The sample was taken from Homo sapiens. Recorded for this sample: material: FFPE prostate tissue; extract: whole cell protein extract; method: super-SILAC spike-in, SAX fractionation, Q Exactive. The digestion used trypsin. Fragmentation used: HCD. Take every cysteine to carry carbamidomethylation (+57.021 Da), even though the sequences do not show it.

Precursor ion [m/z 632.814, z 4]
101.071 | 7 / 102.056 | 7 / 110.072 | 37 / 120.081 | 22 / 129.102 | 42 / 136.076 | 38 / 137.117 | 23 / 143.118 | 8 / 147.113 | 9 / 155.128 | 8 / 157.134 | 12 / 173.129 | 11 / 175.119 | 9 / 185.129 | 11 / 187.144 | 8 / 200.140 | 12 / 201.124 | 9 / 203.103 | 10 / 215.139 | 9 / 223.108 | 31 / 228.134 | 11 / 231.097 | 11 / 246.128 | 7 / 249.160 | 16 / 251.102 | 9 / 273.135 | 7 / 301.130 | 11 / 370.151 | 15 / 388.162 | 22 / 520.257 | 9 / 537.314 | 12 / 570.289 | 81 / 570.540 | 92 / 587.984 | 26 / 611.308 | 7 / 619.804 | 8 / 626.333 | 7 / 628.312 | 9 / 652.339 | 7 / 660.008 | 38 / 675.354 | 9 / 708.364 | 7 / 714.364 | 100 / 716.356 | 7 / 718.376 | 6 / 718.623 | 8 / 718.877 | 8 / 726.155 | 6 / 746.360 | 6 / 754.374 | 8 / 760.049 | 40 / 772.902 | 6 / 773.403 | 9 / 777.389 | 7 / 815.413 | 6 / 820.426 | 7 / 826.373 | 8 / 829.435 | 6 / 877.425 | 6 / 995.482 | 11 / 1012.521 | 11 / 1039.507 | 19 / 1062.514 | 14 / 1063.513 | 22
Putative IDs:
- SYHYTDSLLQRENERNLFSR - 0.90
Mods: none
Calculated monoisotopic mass: 2527.2204 Da
Backbone bonds with an ion: 5 of 19
Species: Homo sapiens
Order not fixed by the main ion series: S1-Y2, T5-D6, S7-S19
What each peak is: 101.071 = Imm-Q, 102.056 = Imm-E, 110.072 = Imm-H, 120.081 = Imm-F, 136.076 = Imm-Y, 173.129 = int SL-CO, 175.119 = y1+, 200.140 = int NL-CO, 201.124 = int SL, 223.108 = a2+, 228.134 = int NL, 251.102 = b2+, 273.135 = int YH-CO, 301.130 = int YH, 370.151 = b3-H2O+, 388.162 = b3+, 570.289 = y18++++, 570.540 = y18++++ isotope, 587.984 = y14+++, 628.312 = parent-H2O++++, 660.008 = y16+++, 714.364 = y17+++, 716.356 = y11-NH3++, 760.049 = y18+++, 772.902 = y12-NH3++, 773.403 = y12-NH3++ isotope